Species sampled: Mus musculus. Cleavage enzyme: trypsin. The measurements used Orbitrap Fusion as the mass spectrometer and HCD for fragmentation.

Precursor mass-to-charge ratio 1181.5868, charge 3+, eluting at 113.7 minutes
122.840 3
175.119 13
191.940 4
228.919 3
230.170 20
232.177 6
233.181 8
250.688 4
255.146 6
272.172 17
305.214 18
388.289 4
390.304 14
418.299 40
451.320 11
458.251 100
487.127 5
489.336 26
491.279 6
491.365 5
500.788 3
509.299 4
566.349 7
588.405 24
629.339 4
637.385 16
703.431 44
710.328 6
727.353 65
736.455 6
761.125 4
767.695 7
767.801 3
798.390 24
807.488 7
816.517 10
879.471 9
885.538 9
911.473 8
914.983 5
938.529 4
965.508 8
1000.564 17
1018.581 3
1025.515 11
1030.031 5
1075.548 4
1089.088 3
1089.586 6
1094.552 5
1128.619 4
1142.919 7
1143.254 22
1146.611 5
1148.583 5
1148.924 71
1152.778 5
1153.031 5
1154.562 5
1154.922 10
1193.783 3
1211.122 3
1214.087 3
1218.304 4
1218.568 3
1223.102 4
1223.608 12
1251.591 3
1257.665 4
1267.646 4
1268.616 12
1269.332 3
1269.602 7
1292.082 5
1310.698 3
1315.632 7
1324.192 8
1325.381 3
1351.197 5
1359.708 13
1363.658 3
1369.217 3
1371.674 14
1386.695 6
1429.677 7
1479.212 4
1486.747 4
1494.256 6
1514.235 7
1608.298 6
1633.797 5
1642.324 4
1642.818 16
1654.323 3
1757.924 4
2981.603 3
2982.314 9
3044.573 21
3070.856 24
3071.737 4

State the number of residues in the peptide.
The peptide is 26 residues long.

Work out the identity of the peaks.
[(175.12, "y(1) +R"), (272.17, "y(2) +P"), (458.25, "y(3) +W"), (727.35, "y(6) +PGD"), (798.39, "y(7) +A"), (911.47, "y(8) +L"), (1025.52, "y(9) +N"), (1154.56, "y(10) +E"), (1757.92, "y(13) +GK(+304.21)N"), (879.47, "y(13)^2"), (914.98, "y(14)^2 +A"), (965.51, "y(15)^2 +T"), (1030.03, "y(16)^2 +E"), (1094.55, "y(17)^2 +E"), (1223.10, "y(19)^2 +QE"), (418.30, "b(1) +(+304.21)-I"), (489.34, "b(2) +A"), (588.41, "b(3) +V"), (703.43, "b(4) +D"), (816.52, "b(5) +L"), (255.15, "y(2)-NH3"), (710.33, "y(6)-NH3"), (1214.09, "y(19)-H2O^2"), (1371.67, "y(22)-H3PO4^2"), (1514.24, "y(25)-H3PO4^2"), (885.54, "b(6)-H3PO4"), (1000.56, "b(7)-H3PO4"), (1128.62, "b(8)-H3PO4"), (1257.67, "b(9)-H3PO4"), (1089.09, "b(15)-H3PO4^2"), (1267.65, "b(18)-H3PO4^2"), (1324.19, "b(19)-H3PO4^2"), (1359.71, "b(20)-H3PO4^2"), (1494.26, "b(23)-H3PO4^2"), (390.30, "a(1)"), (1148.92, "parent-H3PO4^3"), (305.21, "tag ion"), (1089.59, "b(15)-H3PO4^2 13C")]

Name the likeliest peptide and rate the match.
1) (+304.21)-IAVDLS(+79.97)DQEEETAGK(+304.21)NENLAPGDWPR (prob. 99%)

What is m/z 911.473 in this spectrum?
Peak m/z 911.473 -> y(8): the last 8 residues (LAPGDWPR), charge 1+.

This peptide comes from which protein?
tRNA (guanine(26)-N(2))-dimethyltransferase (Trmt1, Q3TX08), residues 116 to 141.

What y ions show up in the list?
y1, y2, y3, y6, y7, y8, y9, y10, y13, y14, y15, y16, y17 and y19.